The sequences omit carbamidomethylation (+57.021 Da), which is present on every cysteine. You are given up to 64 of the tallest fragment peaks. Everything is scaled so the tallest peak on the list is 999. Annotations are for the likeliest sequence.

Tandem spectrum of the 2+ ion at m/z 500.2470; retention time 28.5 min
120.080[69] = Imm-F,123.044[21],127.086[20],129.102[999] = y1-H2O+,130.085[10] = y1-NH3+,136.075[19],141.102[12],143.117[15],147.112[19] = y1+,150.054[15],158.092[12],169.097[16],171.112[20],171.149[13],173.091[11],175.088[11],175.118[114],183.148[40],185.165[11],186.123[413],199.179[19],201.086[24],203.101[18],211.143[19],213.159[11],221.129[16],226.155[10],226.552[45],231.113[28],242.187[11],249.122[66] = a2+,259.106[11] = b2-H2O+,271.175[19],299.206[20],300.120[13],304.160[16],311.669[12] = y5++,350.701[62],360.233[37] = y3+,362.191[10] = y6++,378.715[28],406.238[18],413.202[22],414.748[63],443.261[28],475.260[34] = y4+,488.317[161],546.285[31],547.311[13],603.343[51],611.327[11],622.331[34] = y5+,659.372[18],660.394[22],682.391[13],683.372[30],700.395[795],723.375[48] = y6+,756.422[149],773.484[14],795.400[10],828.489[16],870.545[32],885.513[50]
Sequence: EFTFDGRK (confidence 90%)
Intensity explained: 34%; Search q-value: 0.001; Protein match: Aminotransferase (Ferpe_1560, H9UDN4); Precursor neutral mass: 998.479 Da
Probable co-eluting peptide: LGKPDSLIR (2+), giving b2+ 171.112 | y1+ 175.118 | b3+ 299.206 | y4+ 488.317 | y5+ 603.343 | y6+ 700.395 | y7+ 828.489 | y8+ 885.513

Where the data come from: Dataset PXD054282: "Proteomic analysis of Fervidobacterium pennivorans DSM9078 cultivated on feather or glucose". This sample is of Fervidobacterium pennivorans DSM 9078 origin. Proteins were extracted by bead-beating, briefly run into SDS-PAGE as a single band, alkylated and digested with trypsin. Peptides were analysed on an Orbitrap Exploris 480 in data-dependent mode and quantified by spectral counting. Digestion enzyme: trypsin. Instrument used: Orbitrap Exploris 480.